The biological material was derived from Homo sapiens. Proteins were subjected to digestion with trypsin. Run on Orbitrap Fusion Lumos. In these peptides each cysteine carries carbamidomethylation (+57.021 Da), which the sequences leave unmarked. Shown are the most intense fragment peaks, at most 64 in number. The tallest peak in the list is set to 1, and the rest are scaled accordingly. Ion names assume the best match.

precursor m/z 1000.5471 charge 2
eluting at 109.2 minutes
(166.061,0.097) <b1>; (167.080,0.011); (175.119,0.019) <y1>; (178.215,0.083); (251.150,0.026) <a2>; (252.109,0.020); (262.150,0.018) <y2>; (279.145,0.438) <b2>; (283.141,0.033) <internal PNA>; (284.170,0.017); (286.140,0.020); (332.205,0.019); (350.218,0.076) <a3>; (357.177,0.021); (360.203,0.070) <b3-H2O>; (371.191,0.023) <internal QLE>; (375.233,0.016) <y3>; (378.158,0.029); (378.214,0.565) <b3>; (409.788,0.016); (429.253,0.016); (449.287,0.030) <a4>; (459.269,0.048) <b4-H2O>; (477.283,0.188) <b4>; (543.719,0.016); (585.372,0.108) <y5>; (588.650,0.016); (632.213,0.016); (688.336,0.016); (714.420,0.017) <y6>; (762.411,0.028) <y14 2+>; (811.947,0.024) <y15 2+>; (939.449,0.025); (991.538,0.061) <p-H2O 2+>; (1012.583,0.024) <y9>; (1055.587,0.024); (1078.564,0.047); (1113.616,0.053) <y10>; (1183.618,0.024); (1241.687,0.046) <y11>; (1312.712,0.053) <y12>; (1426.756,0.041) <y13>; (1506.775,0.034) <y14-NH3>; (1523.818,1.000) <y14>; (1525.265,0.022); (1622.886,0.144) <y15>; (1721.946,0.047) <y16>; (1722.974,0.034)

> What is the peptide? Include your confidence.
(+27.99)-HLVVPNAQTGQLEPLLSR
Certainty: 0.90

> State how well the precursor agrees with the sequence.
Error -2.7 ppm vs. calculated m/z 1000.5498.